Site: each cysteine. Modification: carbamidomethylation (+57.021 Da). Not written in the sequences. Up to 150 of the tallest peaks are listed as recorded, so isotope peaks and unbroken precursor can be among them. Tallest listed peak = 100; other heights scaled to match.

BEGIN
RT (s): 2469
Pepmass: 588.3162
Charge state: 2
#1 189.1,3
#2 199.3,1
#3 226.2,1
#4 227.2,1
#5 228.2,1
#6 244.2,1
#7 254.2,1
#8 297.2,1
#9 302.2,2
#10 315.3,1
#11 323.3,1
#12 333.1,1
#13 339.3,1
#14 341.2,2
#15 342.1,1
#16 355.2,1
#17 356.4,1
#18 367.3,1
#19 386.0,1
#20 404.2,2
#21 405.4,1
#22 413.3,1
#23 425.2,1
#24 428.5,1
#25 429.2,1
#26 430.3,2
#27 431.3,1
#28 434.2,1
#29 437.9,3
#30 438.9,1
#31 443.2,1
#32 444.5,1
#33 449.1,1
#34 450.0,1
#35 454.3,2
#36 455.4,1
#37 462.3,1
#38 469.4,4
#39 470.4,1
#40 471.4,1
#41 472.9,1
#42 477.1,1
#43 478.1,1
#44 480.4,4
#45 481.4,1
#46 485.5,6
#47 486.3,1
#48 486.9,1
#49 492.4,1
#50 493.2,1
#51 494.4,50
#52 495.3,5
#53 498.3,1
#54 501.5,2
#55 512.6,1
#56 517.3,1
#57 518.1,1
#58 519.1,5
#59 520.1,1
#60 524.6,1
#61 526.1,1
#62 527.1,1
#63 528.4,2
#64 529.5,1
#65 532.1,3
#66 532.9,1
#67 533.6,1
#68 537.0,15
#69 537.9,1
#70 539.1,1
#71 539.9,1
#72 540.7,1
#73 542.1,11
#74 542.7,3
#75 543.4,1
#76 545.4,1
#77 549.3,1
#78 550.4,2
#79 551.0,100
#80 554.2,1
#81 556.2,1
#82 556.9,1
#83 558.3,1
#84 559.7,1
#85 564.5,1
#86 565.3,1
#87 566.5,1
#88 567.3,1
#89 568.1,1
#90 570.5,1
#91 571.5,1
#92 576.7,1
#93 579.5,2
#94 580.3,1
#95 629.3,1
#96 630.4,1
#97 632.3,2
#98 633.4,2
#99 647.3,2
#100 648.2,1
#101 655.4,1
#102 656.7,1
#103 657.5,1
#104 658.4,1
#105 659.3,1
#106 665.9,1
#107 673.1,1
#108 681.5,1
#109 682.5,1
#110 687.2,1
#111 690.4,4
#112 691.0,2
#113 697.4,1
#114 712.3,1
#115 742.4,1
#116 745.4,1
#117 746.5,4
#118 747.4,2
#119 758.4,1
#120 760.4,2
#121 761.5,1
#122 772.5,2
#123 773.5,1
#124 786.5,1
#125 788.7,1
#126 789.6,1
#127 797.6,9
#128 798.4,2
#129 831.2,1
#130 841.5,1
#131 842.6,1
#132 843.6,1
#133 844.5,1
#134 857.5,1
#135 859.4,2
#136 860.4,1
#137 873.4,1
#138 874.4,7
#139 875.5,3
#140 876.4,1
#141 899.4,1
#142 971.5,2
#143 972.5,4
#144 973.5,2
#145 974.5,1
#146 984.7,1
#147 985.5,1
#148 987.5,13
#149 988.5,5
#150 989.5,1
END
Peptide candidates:
#1 GM(+15.99)QADKVQILG	99%
Elemental formula: C49H86N14O17S
Calculated mass: 1174.6016 Da
Precursor mass error: +13.8 ppm
Neutral mass: 1174.618 Da
Residues whose order the peaks leave open: G1-A4, V7-Q8, L10-G11
Fragment assignments: y2 = 189.1, b4 = 404.2, b5 = 519.1, b6 = 647.3, b8 = 874.4, b9 = 987.5, b9++ = 494.4, b10-H2O++ = 542.1, b10++ or y10-H2O++ = 551.0, b4 isotope = 405.4, b5 isotope = 520.1, b6 isotope = 648.2, b8 isotope = 875.5, b9 isotope = 988.5

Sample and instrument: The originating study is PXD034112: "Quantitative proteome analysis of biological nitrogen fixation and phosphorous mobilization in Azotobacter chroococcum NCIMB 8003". Sample conditions: organism: Azotobacter chroococcum; strain: NCIMB 8003; material: cells. The digestion used trypsin. The measurements used Orbitrap Fusion as the mass spectrometer and CID for fragmentation. Fragment tolerance: 0.5 m/z.